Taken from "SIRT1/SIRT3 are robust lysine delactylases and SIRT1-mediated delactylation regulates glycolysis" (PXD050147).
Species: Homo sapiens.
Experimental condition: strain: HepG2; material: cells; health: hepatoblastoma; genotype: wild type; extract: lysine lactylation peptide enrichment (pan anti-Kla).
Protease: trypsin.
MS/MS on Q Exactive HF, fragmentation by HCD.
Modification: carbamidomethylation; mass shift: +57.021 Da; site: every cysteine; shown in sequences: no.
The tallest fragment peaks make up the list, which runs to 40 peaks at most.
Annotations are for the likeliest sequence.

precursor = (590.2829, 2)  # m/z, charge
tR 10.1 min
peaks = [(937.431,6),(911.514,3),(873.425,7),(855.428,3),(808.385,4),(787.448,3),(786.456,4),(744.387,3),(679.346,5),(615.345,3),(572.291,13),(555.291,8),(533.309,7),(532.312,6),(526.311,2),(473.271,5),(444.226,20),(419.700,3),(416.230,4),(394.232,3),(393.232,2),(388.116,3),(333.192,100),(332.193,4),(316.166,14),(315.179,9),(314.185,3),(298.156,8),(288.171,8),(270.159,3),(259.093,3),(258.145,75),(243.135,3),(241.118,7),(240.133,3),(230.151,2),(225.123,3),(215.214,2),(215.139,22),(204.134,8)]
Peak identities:
y4-NH3++: 258.145
a2: 215.139
y2: 204.134
y7: 937.431
y4: 532.312
y5: 679.346
y6: 808.385
y3: 332.193
b2: 243.135
b2-H2O: 225.123
y3-H2O: 314.185
y6-CH4SO: 744.387
y5-CH4SO: 615.345
Best candidate: EIEEM[Oxidation]K[Lactyl]QGK (0.75)
Observed mass: 1178.551 Da